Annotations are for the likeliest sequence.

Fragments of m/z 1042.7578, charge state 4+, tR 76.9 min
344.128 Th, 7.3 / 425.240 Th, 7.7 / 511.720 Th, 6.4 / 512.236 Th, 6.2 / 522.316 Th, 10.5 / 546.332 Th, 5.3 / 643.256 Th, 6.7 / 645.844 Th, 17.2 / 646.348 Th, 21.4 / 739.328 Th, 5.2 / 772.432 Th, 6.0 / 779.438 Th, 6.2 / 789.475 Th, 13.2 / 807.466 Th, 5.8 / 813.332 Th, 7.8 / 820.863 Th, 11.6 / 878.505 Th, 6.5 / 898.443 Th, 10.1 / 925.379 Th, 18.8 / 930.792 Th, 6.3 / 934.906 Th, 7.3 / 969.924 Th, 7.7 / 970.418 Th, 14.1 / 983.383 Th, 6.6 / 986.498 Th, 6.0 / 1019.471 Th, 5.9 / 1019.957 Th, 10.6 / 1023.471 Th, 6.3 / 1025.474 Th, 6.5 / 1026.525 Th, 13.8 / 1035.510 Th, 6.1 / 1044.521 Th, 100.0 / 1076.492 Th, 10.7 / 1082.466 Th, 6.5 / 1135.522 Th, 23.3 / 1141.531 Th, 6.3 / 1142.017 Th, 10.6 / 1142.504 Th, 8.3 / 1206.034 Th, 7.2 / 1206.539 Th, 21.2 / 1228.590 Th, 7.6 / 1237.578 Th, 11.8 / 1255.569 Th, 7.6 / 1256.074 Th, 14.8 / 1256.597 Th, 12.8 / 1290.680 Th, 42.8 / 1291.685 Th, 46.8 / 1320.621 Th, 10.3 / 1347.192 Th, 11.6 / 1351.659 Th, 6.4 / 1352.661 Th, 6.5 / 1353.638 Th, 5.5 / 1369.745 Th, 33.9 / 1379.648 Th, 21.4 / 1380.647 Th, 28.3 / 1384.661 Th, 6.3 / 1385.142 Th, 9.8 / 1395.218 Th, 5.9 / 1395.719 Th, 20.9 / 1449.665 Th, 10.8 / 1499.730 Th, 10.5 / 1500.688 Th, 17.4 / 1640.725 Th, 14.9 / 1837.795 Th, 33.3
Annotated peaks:
y12 13C 1291.685
y12 1290.680
b12 13C 1380.647
b10 1135.522
y12(2+) 13C 646.348
b12 1379.648
b8 925.379
y12(2+) 645.844
y7 789.475
y4 522.316
b9(2+) 511.720
Matches:
1. VMEHNQGEPLPFPPAGGC[Carbamidomethyl]WSPLVDYVPETSSPGLPLHR 60%
Measured neutral mass: 4167.002 Da

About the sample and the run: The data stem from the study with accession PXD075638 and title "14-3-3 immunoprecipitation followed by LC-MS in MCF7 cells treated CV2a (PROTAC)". Sample species: Homo sapiens. Recorded for this sample: strain: MCF7; material: cells; extract: pan-14-3-3 immunoprecipitation. Enzymatic digestion was performed using trypsin. Acquisition details: instrument Orbitrap Exploris 480, fragmentation HCD.